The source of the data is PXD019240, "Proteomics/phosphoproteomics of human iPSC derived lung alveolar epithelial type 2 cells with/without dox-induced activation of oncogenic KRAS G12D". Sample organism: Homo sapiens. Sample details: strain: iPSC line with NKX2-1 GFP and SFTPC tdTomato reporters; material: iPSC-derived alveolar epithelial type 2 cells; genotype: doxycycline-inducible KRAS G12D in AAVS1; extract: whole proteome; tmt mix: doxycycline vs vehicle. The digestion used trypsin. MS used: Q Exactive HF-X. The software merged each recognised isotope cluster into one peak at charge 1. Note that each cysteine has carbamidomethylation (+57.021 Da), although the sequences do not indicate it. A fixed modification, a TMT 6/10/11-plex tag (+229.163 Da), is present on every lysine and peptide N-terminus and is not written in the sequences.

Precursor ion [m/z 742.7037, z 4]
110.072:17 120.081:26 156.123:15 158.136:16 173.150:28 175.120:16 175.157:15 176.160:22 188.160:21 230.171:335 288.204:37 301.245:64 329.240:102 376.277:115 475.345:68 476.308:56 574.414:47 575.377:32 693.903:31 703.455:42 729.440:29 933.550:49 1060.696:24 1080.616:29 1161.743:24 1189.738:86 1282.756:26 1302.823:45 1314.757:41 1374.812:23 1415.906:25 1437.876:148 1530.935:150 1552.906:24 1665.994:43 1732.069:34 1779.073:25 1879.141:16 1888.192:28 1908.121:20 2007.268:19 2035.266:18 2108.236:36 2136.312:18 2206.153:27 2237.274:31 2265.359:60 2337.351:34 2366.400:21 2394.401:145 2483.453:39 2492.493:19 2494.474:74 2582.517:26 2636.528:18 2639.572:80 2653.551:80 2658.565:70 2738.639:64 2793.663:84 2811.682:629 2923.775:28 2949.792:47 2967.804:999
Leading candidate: VFVQKEILDKFTEEVVK (99%)
Calculated monoisotopic mass: 2966.7868 Da
Precursor mass error: -0.4 ppm
Cleavages seen: 15 of 16
Protein match: 4-trimethylaminobutyraldehyde dehydrogenase (ALDH9A1, P49189)
Order not shown by the fragments: Q4-K5
Assigned peaks: 2967.804 -> precursor, 230.171 -> whole tag, 1530.935 -> b_9, 1437.876 -> y_8, 2394.401 -> b_14, 376.277 -> y_1, 329.240 -> b_1, 1189.738 -> b_6, 2639.572 -> y_16, 475.345 -> y_2, 301.245 -> a_1, 2265.359 -> b_13, 476.308 -> b_2, 933.550 -> y_6, 574.414 -> y_3, 1302.823 -> b_7, 1665.994 -> y_10, 703.455 -> y_4, 575.377 -> b_3, 1080.616 -> y_7, 1888.192 -> b_10, 120.081 -> F immonium, 1415.906 -> b_8, 1779.073 -> y_11, 1161.743 -> a_6, 1060.696 -> b_5, 1552.906 -> y_9, 2366.400 -> a_14, 1908.121 -> y_12, 2492.493 -> y_15, 2007.268 -> a_11, 2035.266 -> b_11, 2136.312 -> b_12